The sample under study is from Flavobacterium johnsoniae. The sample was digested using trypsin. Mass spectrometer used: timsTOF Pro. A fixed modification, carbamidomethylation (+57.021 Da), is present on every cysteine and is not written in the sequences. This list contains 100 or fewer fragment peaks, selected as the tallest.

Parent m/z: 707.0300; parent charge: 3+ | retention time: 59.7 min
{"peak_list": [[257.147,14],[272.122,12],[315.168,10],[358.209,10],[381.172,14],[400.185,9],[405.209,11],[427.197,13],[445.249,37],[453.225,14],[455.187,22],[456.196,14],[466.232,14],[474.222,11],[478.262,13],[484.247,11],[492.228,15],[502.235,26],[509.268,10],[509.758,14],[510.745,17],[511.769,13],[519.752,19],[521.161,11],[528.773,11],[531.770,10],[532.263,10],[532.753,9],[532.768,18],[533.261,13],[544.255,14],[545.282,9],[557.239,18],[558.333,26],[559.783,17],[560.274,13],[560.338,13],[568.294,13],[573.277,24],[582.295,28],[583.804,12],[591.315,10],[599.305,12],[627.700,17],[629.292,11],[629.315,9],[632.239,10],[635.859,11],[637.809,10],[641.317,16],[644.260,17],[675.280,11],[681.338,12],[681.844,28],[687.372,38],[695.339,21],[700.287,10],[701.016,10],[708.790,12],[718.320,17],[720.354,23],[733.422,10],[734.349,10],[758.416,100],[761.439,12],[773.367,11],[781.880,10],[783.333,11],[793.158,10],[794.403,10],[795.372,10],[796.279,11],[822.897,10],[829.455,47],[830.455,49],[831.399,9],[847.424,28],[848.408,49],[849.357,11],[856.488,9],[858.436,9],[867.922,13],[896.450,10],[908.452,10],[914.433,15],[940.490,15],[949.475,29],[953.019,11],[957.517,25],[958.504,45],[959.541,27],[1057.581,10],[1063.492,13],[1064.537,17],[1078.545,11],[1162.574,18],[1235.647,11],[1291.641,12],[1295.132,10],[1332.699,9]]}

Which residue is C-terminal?
Arginine, i.e. R.

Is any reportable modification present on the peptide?
No, there is none to report.

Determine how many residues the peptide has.
The peptide is 19 residues long.

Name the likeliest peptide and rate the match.
TDIKDFQTNVQAAELGVNR
Estimated probability: 0.99

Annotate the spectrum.
272.122 internal AAE, 315.168 internal TNV, 445.249 y(4), 466.232 b(8)-H2O(2+), 532.263 b(9)(2+), 558.333 y(5), 573.277 b(5), 681.338 b(12)(2+), 687.372 y(6), 701.016 prec-H2O(3+), 720.354 b(6), 758.416 y(7), 822.897 y(15)-NH3(2+), 829.455 y(8), 830.455 y(8)+i, 831.399 y(15)(2+), 848.408 b(7), 940.490 y(9)-NH3, 949.475 b(8), 957.517 y(9), 1063.492 b(9), 1162.574 b(10)

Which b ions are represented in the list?
b5, b6, b7, b8, b9, b10 and b12.